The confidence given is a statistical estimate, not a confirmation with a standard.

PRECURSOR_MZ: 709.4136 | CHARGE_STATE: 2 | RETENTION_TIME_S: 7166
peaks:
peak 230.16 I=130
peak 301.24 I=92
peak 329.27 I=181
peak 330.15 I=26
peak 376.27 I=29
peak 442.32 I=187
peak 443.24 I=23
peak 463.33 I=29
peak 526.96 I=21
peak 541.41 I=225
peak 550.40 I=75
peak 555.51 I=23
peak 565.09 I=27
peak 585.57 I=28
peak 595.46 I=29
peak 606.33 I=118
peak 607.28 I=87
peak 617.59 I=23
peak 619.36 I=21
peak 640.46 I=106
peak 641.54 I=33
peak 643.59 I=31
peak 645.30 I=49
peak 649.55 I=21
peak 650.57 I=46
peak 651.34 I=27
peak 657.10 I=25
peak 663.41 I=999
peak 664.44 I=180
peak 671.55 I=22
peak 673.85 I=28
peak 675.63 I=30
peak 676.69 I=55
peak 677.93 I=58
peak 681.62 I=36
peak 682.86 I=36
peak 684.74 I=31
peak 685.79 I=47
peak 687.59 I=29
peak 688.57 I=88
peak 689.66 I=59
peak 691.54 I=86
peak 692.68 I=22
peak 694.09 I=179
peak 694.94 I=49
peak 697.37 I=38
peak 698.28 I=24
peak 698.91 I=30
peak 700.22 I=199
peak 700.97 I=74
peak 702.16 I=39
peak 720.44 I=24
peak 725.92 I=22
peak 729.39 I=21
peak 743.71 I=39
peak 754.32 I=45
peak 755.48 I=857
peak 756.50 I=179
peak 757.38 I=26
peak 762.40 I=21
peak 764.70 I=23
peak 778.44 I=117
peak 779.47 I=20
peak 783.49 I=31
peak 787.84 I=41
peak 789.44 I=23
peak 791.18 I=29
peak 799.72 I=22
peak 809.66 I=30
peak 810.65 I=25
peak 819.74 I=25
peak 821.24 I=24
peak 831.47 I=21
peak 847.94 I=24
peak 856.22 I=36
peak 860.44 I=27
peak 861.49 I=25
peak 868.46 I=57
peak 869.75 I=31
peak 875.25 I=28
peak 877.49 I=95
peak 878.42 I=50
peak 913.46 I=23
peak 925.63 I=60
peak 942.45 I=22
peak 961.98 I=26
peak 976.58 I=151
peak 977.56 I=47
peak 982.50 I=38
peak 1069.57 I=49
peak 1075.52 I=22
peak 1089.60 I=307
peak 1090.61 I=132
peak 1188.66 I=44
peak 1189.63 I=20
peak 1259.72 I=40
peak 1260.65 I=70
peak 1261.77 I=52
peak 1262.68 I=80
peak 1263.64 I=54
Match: (tmt)-VLVVDLGGSSSR
Posterior probability: 0.99
Could also be: -
Mods: a TMT 6/10/11-plex tag on the N-terminus
Formula: C58[13C]4H109N16[15N]O20
Theoretical neutral mass: 1416.8139 Da
Precursor error: -0.9 ppm
Matched intensity: 58%
Cleavages seen: 7 of 11
Protein match: Regulator of G-protein signaling 12 (RGS12, O14924)
Location: 438-449
Species: Homo sapiens
Stretches of unproven order: L6-G7, G8-S9, S10-R12
Annotated peaks: 663.41 [y7]; 778.44 [y8]; 877.49 [y9]; 976.58 [y10]; 1089.60 [y11]; 329.27 [b1]; 442.32 [b2]; 541.41 [b3]; 640.46 [b4]; 755.48 [b5]; 925.63 [b7]; 1069.57 [b9]; 860.44 [y9-NH3]; 301.24 [a1]; 700.22 [precursor-H2O^2]; 443.24 [b2 iso1]; 641.54 [b4 iso1]; 664.44 [y7 iso1]; 756.50 [b5 iso1]; 779.47 [y8 iso1]; 878.42 [y9 iso1]; 977.56 [y10 iso1]; 1090.61 [y11 iso1]

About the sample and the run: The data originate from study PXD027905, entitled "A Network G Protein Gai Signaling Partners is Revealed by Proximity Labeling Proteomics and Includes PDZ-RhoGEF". The analysed material came from Homo sapiens. The enzyme used for digestion was trypsin. MS2 spectra: CID, acquired on Orbitrap Fusion. Fragment m/z values are accurate only to about 0.5.